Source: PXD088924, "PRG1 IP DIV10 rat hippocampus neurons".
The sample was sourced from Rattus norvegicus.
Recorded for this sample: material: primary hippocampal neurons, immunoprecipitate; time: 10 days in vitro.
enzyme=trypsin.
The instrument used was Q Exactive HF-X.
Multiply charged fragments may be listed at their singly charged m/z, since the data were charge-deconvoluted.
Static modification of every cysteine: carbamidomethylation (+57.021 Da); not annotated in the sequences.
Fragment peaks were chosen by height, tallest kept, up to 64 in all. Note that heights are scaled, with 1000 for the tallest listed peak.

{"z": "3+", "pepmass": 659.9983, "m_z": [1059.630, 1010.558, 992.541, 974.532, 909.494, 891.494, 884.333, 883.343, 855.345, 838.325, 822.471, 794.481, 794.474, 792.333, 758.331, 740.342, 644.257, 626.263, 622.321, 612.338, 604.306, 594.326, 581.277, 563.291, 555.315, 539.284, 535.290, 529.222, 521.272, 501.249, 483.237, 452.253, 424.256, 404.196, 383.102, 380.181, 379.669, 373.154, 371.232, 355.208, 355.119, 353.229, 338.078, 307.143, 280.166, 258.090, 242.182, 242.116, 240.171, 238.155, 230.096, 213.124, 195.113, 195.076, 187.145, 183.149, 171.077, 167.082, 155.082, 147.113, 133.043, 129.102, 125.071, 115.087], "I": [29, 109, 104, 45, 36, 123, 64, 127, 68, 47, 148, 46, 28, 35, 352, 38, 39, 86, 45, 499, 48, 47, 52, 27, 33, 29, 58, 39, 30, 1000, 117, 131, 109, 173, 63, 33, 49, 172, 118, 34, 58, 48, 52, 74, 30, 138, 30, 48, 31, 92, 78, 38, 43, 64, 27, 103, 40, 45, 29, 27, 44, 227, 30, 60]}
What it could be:
#1 KLEPSGPISTIN[Ammonia-loss]PCPPCK, 75%
Neutral mass: 1976.973 Da
Matched peaks:
ion	m/z
y4	501.249
b6	612.338
y6	758.331
y1-H2O	129.102
y3	404.196
b8	822.471
PC internal	258.090
PSGPI internal	452.253
b9-H2O	891.494
b3	371.232
y4-H2O	483.237
b10	1010.558
b10-H2O	992.541
PC-CO internal	230.096
y2	307.143
y7	855.345
N[Ammonia-loss]P internal	195.076
y6^2+	379.669
b6-H2O	594.326
y7-NH3	838.325
N[Ammonia-loss]P-CO internal	167.082
immonium C(cam)	133.043
PP internal	195.113
y5-NH3	644.257
b9	909.494
b5	555.315
b2	242.182
GP internal	155.082
PSGPIS internal	539.284
a8	794.474
y1	147.113